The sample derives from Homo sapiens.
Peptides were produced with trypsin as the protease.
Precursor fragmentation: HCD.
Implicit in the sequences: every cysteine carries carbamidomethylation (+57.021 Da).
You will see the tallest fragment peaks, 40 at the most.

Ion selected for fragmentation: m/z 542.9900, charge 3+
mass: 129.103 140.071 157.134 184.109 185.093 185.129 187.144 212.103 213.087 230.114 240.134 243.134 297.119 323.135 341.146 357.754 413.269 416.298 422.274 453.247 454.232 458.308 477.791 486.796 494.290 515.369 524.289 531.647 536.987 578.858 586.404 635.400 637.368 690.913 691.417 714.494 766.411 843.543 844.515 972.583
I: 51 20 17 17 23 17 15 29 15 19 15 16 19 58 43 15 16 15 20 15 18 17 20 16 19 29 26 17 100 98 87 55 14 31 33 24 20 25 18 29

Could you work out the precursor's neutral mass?
M = (m/z − 1.00728) × 3 = 1625.948 Da.

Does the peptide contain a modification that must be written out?
No reportable modification.

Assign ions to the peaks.
129.103 (y1-H2O); 157.134 (internal-LA-CO); 185.129 (internal-LA); 212.103 (b2-H2O); 213.087 (b2-NH3); 230.114 (b2); 243.134 (internal-LE); 341.146 (b3-NH3); 357.754 (y6++); 413.269 (y7-H2O++); 416.298 (y3); 422.274 (y7++); 453.247 (b4-H2O); 454.232 (b4-NH3); 477.791 (y8-H2O++); 486.796 (y8++); 515.369 (y4); 524.289 (b5-H2O); 536.987 (p-H2O+++); 578.858 (y10++); 586.404 (y5); 635.400 (y11++); 637.368 (b6-H2O); 690.913 (y12-NH3++); 691.417 (y12-NH3++ iso1); 714.494 (y6); 766.411 (b7-H2O); 843.543 (y7); 972.583 (y8)

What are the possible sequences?
1. QTQLALEEKAVLRK - 0.99

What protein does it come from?
Plasmalemma vesicle-associated protein (PLVAP, Q9BX97), residues 343 to 356.

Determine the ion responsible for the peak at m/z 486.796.
For m/z 486.796, the assignment is y8++: the last 8 residues (EEKAVLRK), charge 2+.